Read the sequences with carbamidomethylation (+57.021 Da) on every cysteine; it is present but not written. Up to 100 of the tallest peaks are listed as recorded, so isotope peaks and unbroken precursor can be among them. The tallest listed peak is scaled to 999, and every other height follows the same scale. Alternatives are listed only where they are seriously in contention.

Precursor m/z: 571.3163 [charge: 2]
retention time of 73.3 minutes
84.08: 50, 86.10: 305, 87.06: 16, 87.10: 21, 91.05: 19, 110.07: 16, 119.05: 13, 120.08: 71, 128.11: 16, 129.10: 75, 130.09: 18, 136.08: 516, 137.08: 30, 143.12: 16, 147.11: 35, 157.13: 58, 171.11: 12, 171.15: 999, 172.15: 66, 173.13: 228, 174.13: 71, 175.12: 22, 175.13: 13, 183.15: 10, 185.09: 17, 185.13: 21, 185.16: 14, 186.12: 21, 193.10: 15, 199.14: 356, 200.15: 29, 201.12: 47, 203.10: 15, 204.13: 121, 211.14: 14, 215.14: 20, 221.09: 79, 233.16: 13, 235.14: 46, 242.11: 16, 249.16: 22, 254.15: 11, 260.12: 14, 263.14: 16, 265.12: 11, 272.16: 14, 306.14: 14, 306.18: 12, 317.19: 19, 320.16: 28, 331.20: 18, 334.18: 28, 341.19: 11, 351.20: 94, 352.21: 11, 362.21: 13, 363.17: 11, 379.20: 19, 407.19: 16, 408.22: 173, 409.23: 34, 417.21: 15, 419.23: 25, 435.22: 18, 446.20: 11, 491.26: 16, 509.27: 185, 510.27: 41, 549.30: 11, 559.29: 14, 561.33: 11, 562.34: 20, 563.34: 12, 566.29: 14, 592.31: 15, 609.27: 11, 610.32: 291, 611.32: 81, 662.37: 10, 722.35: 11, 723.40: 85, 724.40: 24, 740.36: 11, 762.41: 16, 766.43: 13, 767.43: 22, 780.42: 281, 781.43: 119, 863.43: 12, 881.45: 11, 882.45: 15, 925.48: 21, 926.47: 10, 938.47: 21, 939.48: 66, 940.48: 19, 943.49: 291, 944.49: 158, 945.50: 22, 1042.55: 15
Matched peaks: [(171.15, "a_2"), (136.08, "imm(Y)"), (199.14, "b_2"), (86.10, "imm(L/I)"), (610.32, "y_6"), (943.49, "y_9"), (780.42, "y_8"), (509.27, "y_5"), (408.22, "y_4"), (944.49, "y_9+i"), (204.13, "y_2"), (781.43, "y_8+i"), (351.20, "y_3"), (723.40, "y_7"), (611.32, "y_6+i"), (221.09, "YG internal"), (129.10, "y_1-H2O"), (120.08, "imm(F)"), (172.15, "a_2+i"), (84.08, "imm(K-NH3)"), (235.14, "VY-CO internal"), (510.27, "y_5+i"), (147.11, "y_1"), (409.23, "y_4+i"), (137.08, "imm(Y)+i"), (200.15, "b_2+i"), (320.16, "VYG internal"), (334.18, "y_3-NH3"), (419.23, "b_4"), (724.40, "y_7+i"), (945.50, "y_9+2i"), (87.10, "imm(L/I)+i"), (186.12, "y_2-H2O"), (925.48, "y_9-H2O"), (215.14, "IT internal"), (435.22, "YGIT internal"), (130.09, "y_1-NH3"), (185.09, "TT-H2O internal"), (143.12, "GI-CO internal"), (407.19, "TTGF internal"), (491.26, "y_5-H2O"), (762.41, "y_8-H2O"), (263.14, "VY internal"), (242.11, "TTG-H2O internal"), (203.10, "TT internal"), (1042.55, "y_10"), (193.10, "YG-CO internal"), (592.31, "y_6-H2O"), (272.16, "GIT internal"), (306.14, "TGF internal"), (260.12, "TTG internal"), (362.21, "b_3"), (171.11, "GI internal"), (254.15, "GIT-H2O internal"), (352.21, "y_3+i"), (363.17, "TGFG internal"), (926.47, "y_9-H2O+i")]
First choice: VVYGITTGFGK
Estimated probability: 0.99
Mods: none
Monoisotopic mass: 1140.6179 Da
Mass error: +0.1 ppm
Bond coverage: 10 of 10
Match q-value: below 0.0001
Protein's organism: Dicentrarchus labrax
Measured neutral mass: 1140.618 Da

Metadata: This sample is of Dicentrarchus labrax origin. Experimental condition: material: liver; time: 85 days of feeding. The protein sample was treated with trypsin for digestion. Instrument | Q Exactive.